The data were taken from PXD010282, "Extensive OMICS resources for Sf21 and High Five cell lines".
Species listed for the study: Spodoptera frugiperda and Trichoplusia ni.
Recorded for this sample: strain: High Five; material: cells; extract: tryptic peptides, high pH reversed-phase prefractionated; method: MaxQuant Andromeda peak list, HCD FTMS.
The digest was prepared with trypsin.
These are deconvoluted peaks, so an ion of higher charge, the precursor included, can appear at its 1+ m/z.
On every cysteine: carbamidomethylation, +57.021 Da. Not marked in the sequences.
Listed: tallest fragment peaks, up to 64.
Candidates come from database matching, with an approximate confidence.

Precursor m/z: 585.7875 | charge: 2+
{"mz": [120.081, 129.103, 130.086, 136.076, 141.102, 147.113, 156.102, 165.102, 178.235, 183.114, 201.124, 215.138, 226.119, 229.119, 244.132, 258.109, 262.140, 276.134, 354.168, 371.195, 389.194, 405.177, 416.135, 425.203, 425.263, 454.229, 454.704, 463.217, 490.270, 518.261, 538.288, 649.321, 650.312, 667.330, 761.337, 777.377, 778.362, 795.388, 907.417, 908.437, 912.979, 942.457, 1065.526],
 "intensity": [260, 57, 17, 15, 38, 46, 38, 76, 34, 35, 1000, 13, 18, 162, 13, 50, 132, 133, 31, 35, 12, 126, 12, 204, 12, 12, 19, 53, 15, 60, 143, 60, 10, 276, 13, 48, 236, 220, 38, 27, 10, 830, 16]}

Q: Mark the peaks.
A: 147.113 is y1 +K, 262.140 is y2 +D, 425.203 is y3 +Y, 538.288 is y4 +L, 667.330 is y5 +E, 795.388 is y6 +Q, 942.457 is y7 +F, 229.119 is b2 +DI, 129.103 is y1-H2O, 130.086 is y1-NH3, 244.132 is y2-H2O, 649.321 is y5-H2O, 777.377 is y6-H2O, 778.362 is y6-NH3, 389.194 is y6-H2O++, 463.217 is y7-NH3++, 201.124 is a2, 258.109 is QE internal, 276.134 is FQ internal, 371.195 is QEL internal, 405.177 is FQE internal, 518.261 is IFQE internal, 120.081 is F immonium, 136.076 is Y immonium

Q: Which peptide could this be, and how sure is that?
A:
- DIFQELYDK 99%

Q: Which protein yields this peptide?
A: Isocitrate dehydrogenase [NADP] (LOC113504438, A0A7E5WQ99, Trichoplusia ni), residues 258 to 266; number of other genes with the same peptide: 1.

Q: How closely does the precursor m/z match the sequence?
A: The error is 0.0 ppm, given a calculated m/z of 585.7875.